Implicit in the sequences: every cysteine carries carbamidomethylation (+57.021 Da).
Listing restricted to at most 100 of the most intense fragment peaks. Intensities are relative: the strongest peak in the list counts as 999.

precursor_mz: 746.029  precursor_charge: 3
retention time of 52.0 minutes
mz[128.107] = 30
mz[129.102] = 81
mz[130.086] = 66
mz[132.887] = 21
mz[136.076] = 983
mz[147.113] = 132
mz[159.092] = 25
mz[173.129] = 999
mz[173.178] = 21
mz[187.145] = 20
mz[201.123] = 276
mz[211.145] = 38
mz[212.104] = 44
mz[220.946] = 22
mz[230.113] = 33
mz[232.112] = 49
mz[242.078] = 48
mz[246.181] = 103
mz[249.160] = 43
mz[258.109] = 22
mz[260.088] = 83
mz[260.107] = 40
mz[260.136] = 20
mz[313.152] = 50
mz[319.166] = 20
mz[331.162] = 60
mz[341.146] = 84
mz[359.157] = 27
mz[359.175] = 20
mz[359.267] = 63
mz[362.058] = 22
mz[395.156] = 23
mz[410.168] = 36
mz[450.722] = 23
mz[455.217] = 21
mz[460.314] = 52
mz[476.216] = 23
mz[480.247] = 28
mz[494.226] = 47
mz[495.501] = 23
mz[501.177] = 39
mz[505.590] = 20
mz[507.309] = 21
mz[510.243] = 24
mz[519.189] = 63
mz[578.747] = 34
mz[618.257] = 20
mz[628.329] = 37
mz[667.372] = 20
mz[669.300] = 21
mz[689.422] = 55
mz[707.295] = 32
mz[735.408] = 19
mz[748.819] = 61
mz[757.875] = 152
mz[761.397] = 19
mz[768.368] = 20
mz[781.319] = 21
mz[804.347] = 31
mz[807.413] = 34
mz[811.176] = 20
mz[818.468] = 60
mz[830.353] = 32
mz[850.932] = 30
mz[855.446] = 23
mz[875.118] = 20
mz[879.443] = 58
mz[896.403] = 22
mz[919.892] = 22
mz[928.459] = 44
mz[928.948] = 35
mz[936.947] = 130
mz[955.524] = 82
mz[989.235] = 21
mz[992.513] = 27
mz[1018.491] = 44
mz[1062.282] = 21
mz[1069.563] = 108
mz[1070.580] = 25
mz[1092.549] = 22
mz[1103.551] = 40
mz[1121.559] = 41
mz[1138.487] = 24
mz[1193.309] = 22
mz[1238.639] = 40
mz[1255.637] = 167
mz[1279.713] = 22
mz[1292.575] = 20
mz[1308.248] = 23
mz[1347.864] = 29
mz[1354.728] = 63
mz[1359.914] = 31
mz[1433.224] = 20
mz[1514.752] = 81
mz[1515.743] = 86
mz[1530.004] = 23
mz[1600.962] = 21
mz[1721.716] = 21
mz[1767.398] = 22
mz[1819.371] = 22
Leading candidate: SLYN[+0.9840]GSVCVWNHETQTLVK, probability 99%
Calculated mass: 2235.0630 Da
Bond coverage: 16 of 18
Protein's organism: Homo sapiens
Observed mass: 2235.065 Da
Order taken from the database: S1-L2, T14-Q15
Fragment annotation: 173.129 a2; 136.076 Imm-Y; 201.123 b2; 1255.637 y10; 757.875 y12(2+); 147.113 y1; 936.947 y16(2+); 1069.563 y9; 246.181 y2; 1515.743 y12 isotope; 341.146 internal-ETQ-H2O; 260.088 internal-N[+0.9840]GS; 955.524 y8; 1514.752 y12; 129.102 y1-H2O; 130.086 y1-NH3; 1354.728 y11; 359.267 y3; 331.162 internal-TQT; 818.468 y7; 879.443 y15(2+); 689.422 y6; 460.314 y4; 313.152 internal-TQT-H2O; 232.112 internal-VC-CO; 242.078 internal-N[+0.9840]GS-H2O; 1018.491 y17(2+); 212.104 internal-TQ-H2O; 260.107 internal-VC; 1238.639 y10-NH3; 628.329 y10(2+); 807.413 y13(2+); 230.113 internal-TQ; 850.932 y14(2+); 359.157 internal-ETQ; 159.092 Imm-W; 359.175 internal-VCV

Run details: Sample origin: Homo sapiens. Experimental condition: clinical group: histologically normal; time: adult; material: monocytes; extract: basic reversed-phase peptide fractionation; method: basic reversed-phase fractionation, LTQ Orbitrap Elite; fraction: 14. The method of fragmentation was HCD.